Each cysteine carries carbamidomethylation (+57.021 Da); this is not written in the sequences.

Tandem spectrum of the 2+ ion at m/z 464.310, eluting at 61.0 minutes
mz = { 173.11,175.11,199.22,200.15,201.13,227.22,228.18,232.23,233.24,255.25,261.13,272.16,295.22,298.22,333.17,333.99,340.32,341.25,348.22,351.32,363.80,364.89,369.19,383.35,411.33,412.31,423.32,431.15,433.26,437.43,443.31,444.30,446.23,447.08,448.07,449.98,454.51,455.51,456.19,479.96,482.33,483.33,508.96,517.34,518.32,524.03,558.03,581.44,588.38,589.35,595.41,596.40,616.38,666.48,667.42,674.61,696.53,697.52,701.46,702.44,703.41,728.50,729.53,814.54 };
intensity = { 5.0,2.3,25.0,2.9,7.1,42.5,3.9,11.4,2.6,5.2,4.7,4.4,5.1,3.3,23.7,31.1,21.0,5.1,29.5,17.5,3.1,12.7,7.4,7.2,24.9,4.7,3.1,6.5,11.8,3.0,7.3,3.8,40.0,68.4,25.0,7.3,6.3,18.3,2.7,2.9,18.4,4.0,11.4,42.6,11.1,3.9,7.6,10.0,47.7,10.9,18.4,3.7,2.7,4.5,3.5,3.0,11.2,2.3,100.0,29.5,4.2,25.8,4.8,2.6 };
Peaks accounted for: {"y1 +R": 175.11, "y2 +G": 232.23, "y3 +T": 333.17, "y4 +L": 446.23, "y5 +A": 517.34, "y6 +A": 588.38, "y7 +L": 701.46, "y7^2": 351.32, "y8 +L": 814.54, "b2 +LL": 227.22, "b3 +L": 340.32, "b4 +A": 411.33, "b5 +A": 482.33, "b6 +L": 595.41, "b7 +T": 696.53, "a2": 199.22, "a4": 383.35, "prec-H2O^2": 455.51, "b4 M+1": 412.31, "b5 M+1": 483.33, "y5 M+1": 518.32, "y6 M+1": 589.35, "b6 M+1": 596.40, "b7 M+1": 697.52, "y7 M+1": 702.44}
Interpretation: LLLAALTGR
Chance of being right: 99%
Bond coverage: 8 of 8 | Observed mass: 926.605 Da

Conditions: Label-free quantitative proteomics of the free-living diazotroph Azotobacter chroococcum grown under nitrogen-fixing (diazotrophic) and/or phosphorus-mobilizing conditions. Cells were sampled at matched growth and consumption rates to compare proteome changes between conditions. The dataset was later reanalysed to test how statistical methods affect functional enrichment. Sample conditions: organism: Azotobacter chroococcum; strain: NCIMB 8003; material: cells. Enzymatic digestion was performed using trypsin. The fragmentation method was CID, and the measurements were made on Orbitrap Fusion. Fragment masses are of low resolution, good to about 0.5 m/z.